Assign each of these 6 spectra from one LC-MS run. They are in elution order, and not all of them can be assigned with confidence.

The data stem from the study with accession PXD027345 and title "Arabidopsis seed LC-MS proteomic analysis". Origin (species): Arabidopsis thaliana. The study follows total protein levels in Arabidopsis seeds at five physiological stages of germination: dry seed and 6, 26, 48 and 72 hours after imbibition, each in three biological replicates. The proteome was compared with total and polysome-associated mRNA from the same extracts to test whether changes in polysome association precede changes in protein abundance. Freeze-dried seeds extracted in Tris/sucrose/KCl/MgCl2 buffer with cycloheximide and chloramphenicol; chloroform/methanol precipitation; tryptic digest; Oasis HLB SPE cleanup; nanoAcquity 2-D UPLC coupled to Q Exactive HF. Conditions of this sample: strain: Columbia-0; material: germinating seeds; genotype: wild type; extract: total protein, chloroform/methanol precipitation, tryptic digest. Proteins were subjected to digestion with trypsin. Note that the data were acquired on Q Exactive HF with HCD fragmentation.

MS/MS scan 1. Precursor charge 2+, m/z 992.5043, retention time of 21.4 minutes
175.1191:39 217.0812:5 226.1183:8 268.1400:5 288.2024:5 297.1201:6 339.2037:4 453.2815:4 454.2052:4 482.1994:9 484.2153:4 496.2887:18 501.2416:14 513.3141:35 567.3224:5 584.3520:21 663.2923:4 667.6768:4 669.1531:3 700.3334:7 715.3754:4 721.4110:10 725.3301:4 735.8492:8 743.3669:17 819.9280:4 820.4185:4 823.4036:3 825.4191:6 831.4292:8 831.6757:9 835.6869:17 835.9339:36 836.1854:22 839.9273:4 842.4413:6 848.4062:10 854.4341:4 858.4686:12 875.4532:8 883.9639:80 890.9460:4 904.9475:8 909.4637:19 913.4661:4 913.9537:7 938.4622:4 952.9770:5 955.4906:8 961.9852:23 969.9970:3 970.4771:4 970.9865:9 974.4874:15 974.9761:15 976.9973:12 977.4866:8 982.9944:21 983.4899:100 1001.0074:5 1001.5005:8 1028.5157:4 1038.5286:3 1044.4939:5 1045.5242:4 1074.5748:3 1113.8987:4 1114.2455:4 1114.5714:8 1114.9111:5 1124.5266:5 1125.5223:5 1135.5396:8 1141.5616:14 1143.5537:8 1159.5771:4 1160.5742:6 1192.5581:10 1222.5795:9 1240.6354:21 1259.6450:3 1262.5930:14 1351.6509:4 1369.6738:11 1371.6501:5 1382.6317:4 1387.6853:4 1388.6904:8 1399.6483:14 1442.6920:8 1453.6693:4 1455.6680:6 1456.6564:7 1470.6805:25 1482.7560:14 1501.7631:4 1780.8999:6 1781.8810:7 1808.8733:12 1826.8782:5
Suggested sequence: unassigned

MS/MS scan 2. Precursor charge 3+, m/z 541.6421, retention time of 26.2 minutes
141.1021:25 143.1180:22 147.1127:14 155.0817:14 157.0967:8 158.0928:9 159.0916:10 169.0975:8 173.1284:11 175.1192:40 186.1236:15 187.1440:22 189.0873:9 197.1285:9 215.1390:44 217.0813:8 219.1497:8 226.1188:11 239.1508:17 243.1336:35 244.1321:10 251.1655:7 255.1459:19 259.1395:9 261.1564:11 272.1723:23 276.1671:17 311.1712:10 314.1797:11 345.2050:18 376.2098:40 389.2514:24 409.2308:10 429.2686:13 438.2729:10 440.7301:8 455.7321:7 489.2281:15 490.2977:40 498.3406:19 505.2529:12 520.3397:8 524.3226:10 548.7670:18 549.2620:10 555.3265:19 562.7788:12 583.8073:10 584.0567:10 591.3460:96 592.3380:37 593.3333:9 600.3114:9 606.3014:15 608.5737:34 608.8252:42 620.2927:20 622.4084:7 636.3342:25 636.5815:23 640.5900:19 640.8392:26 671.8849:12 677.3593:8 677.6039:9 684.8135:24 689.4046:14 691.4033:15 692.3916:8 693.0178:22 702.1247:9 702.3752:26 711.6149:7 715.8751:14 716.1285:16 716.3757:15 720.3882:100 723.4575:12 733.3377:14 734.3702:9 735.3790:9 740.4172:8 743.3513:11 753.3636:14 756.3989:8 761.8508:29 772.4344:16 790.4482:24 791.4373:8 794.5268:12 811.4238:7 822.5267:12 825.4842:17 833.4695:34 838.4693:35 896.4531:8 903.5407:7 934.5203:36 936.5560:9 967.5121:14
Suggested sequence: K[Carboxymethyl]IKFNTLETTLTR (confidence 55%); alternatively KIK[Carboxymethyl]FNTLETTLTR (confidence 20%); alternatively another sequence or form (confidence 25%)
The fragments leave the site open.
Interpreted peaks, taking the likeliest candidate: 158.09 is y1-NH3 | 175.12 is y1 | 186.12 is y3-H2O^2 | 259.14 is y2-NH3 | 276.17 is y2 | 345.21 is b5^2 | 389.25 is y3 | 490.30 is y4 | 591.35 is y5 | 608.83 is b10-H2O^2 | 689.40 is b5 | 702.38 is y6-H2O | 720.39 is y6 | 772.43 is b6-H2O | 790.45 is b6 | 833.47 is y7 | 903.54 is b7 | 934.52 is y8

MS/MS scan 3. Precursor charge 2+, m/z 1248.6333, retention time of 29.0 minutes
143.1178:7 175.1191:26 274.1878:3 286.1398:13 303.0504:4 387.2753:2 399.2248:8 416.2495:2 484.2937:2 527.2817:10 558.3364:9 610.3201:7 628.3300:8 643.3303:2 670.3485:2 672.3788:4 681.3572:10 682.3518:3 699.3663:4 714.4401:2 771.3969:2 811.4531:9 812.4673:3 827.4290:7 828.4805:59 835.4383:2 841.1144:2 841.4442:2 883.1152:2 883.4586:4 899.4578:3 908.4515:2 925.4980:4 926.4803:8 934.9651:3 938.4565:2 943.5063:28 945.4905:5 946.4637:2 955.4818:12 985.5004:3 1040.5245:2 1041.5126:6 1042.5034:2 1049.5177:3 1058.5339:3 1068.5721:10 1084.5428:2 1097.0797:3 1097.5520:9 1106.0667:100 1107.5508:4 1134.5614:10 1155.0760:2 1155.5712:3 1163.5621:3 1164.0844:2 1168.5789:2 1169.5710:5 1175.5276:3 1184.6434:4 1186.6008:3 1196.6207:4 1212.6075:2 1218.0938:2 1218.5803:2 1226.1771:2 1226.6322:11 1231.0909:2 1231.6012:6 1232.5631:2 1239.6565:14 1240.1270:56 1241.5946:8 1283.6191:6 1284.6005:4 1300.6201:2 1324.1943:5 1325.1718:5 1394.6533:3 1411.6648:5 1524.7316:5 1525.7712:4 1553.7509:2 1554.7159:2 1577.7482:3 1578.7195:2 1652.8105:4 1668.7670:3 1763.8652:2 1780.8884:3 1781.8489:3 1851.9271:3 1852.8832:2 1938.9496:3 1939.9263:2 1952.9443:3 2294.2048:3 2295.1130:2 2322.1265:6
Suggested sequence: [Carbamidomethyl]-IDLQTAQQLQNQDDNRGNIVR (confidence 70%); alternatively ID[Carbamidomethyl]LQTAQQLQNQDDNRGNIVR (confidence 15%); alternatively another sequence or form (confidence 15%)
The fragments leave the site open.
Interpreted peaks, taking the likeliest candidate: 143.12 is a1 | 175.12 is y1 | 274.19 is y2 | 286.14 is b2 | 387.28 is y3 | 399.22 is b3 | 484.29 is y4-NH3 | 527.28 is b4 | 558.34 is y5 | 610.32 is b5-H2O | 628.33 is b5 | 681.36 is b6-H2O | 682.35 is b6-NH3 | 699.37 is b6 | 714.44 is y6 | 771.40 is y13^2 | 811.45 is y7-NH3 | 827.43 is b7 | 828.48 is y7 | 835.44 is y14^2 | 899.46 is y15^2 | 925.50 is y8-H2O | 926.48 is y8-NH3 | 934.97 is y16^2 | 938.46 is b8-NH3 | 943.51 is y8 | 955.48 is b8 | 985.50 is y17^2 | 1040.52 is y9-H2O | 1041.51 is y9-NH3 | 1049.52 is y18^2 | 1058.53 is y9 | 1068.57 is b9 | 1097.08 is y19-H2O^2 | 1097.55 is y19-NH3^2 | 1106.07 is y19^2 | 1155.08 is y20-NH3^2 | 1155.57 is y20-NH3^2 iso1 | 1163.56 is y20^2 | 1168.58 is y10-H2O | 1169.57 is y10-NH3 | 1186.60 is y10 | 1196.62 is b10 | 1240.13 is p-NH3^2 | 1283.62 is y11-NH3 | 1300.62 is y11 | 1411.66 is y12-NH3 | 1524.73 is y13-NH3 | 1525.77 is a13 | 1553.75 is b13 | 1652.81 is y14-NH3 | 1668.77 is b14 | 1780.89 is y15-NH3 | 1851.93 is y16-NH3 | 1938.95 is b16 | 1952.94 is y17-NH3 | 2322.13 is b20

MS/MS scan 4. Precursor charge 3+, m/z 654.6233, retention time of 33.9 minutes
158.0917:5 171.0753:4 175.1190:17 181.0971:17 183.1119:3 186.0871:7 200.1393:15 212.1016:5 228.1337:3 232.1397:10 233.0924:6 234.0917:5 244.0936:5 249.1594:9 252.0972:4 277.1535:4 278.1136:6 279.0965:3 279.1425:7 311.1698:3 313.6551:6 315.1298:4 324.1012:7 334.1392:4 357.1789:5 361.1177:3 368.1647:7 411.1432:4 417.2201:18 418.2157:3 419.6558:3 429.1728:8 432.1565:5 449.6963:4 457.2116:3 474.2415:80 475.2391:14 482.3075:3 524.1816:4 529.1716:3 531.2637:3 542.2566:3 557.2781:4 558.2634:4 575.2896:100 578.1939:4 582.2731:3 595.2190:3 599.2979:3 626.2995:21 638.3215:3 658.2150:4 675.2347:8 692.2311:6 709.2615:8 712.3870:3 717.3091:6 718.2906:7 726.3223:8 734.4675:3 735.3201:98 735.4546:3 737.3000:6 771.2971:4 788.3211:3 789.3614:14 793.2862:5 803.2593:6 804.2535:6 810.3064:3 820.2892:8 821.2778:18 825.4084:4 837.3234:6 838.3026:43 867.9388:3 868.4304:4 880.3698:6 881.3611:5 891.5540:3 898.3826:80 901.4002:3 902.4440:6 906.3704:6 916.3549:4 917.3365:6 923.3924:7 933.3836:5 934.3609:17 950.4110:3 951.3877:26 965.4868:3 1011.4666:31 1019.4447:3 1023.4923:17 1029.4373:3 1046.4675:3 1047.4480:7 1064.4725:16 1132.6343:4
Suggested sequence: YN[Deamidated]MNANEILYC[Carbamidomethyl]TGGQGR (confidence 60%); alternatively YNMN[Deamidated]ANEILYC[Carbamidomethyl]TGGQGR (confidence 40%)
The fragments leave the site open.
Interpreted peaks, taking the likeliest candidate: 158.09 is y1-NH3 | 175.12 is y1 | 186.09 is int. NA | 232.14 is y2 | 244.09 is int. NE | 249.16 is int. LY-CO | 277.15 is int. LY | 279.10 is b2 | 279.14 is y6-H2O^2 | 315.13 is int. ANE | 324.10 is int. YC[Carbamidomethyl] | 357.18 is int. NEI | 361.12 is int. N[Deamidated]MN | 368.16 is y7^2 | 417.22 is y4 | 429.17 is int. NANE | 432.16 is int. N[Deamidated]MNA | 449.70 is y8^2 | 457.21 is y5-NH3 | 474.24 is y5 | 524.18 is b4 | 557.28 is y6-H2O | 558.26 is y6-NH3 | 575.29 is y6 | 578.19 is b5-NH3 | 595.22 is b5 | 692.23 is b6-NH3 | 709.26 is b6 | 717.31 is y7-H2O | 718.29 is y7-NH3 | 735.32 is y7 | 810.31 is a7 | 820.29 is b7-H2O | 821.28 is b7-NH3 | 838.30 is b7 | 880.37 is y8-H2O | 881.36 is y8-NH3 | 898.38 is y8 | 923.39 is a8 | 933.38 is b8-H2O | 934.36 is b8-NH3 | 951.39 is b8 | 1011.47 is y9 | 1046.47 is b9-H2O | 1047.45 is b9-NH3 | 1064.47 is b9

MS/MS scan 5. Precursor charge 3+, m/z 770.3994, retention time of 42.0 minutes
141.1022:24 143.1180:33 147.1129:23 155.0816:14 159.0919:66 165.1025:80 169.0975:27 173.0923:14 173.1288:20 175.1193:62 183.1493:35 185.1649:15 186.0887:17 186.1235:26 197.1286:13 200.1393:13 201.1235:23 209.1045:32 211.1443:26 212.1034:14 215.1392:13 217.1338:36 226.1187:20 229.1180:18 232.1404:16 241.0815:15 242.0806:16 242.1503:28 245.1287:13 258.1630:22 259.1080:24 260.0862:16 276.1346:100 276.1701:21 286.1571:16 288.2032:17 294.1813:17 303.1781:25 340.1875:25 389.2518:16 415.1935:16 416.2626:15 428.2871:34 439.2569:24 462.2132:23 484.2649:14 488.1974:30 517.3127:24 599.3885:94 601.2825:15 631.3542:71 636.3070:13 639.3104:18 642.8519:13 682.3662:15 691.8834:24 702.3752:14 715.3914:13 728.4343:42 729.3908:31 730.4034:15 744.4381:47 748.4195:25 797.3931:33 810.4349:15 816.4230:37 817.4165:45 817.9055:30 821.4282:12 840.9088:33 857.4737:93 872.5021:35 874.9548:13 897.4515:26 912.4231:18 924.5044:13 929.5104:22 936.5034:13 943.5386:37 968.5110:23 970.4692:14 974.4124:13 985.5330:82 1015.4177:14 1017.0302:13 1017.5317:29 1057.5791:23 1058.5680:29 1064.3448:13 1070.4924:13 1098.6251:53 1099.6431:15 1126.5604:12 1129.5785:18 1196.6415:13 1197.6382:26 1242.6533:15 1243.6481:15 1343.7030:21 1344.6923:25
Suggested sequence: FQWVEFKTN[Deamidated]ANAQINTLAGR (confidence 55%); alternatively FQWVEFKTNAN[Deamidated]AQINTLAGR (confidence 40%)
The fragments leave the site open.
Interpreted peaks, taking the likeliest candidate: 159.09 is imm W | 175.12 is y1 | 232.14 is y2 | 242.15 is int. LAG | 259.11 is b2-NH3 | 276.13 is b2 | 303.18 is y3 | 416.26 is y4 | 462.21 is b3 | 517.31 is y5 | 631.35 is y6 | 744.44 is y7 | 810.43 is y15^2 | 872.50 is y8 | 874.95 is y16^2 | 943.54 is y9 | 1017.53 is y18^2 | 1057.58 is y10 | 1243.65 is y12 | 1344.69 is y13

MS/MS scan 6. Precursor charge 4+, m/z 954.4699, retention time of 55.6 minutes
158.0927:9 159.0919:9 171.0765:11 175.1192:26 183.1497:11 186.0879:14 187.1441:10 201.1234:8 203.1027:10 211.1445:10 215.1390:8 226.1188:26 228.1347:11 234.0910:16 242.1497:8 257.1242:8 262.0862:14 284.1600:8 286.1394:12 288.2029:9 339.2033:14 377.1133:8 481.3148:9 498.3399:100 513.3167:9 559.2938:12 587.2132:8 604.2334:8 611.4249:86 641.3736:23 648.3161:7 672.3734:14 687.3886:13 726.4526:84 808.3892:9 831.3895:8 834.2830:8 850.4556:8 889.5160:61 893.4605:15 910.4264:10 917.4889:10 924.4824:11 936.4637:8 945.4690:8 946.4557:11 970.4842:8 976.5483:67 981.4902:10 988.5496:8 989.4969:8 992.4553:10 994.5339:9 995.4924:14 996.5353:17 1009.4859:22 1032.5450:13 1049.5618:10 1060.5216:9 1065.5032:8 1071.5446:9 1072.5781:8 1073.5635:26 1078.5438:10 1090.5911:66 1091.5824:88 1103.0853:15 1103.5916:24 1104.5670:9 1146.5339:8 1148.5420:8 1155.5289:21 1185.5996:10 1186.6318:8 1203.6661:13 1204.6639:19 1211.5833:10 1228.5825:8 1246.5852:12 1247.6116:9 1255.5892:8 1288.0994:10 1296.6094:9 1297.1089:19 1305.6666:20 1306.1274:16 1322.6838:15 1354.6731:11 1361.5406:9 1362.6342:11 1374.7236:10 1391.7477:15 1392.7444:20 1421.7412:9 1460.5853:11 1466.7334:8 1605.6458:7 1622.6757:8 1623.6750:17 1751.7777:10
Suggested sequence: C[Carbamidomethyl]TDN[Deamidated]LDDPSRADVYKPQLGYISTLN[Deamidated]SYDLPILR (confidence 35%); alternatively C[Carbamidomethyl]TDN[Deamidated]LDDPSRADVYKPQLGYISTLNSYDLPILR selected as M+1 (confidence 15%); alternatively C[Carbamidomethyl]TDNLDDPSRADVYKPQ[Deamidated]LGYISTLN[Deamidated]SYDLPILR (confidence 5%); alternatively another sequence or form (confidence 45%)
Interpreted peaks, taking the likeliest candidate: 158.09 is y1-NH3 | 175.12 is y1 | 183.15 is int. LP-CO | 187.14 is int. TL-CO | 201.12 is int. IS | 211.14 is int. LP | 215.14 is int. TL | 226.12 is int. PQ | 234.09 is a2 | 242.15 is int. QL | 262.09 is b2 | 286.14 is int. ADV | 288.20 is y2 | 339.20 is int. PQL | 377.11 is b3 | 481.31 is y4-NH3 | 498.34 is y4 | 587.21 is b5-H2O | 611.42 is y5 | 672.37 is int. PQLGYI | 726.45 is y6 | 808.39 is b21^3 | 889.52 is y7 | 976.55 is y8 | 1032.55 is y18^2 | 1073.56 is y9-H2O | 1091.58 is y9 | 1146.53 is b20-H2O^2 | 1155.53 is b20^2 | 1186.63 is y10-H2O | 1204.66 is y10 | 1246.59 is b22-H2O^2 | 1255.59 is b22^2 | 1297.11 is b23-H2O^2 | 1306.13 is b23^2 | 1361.54 is b12 | 1362.63 is b24^2 | 1374.72 is y12-H2O | 1392.74 is y12 | 1460.59 is b13 | 1605.65 is b14-H2O | 1623.68 is b14 | 1751.78 is b15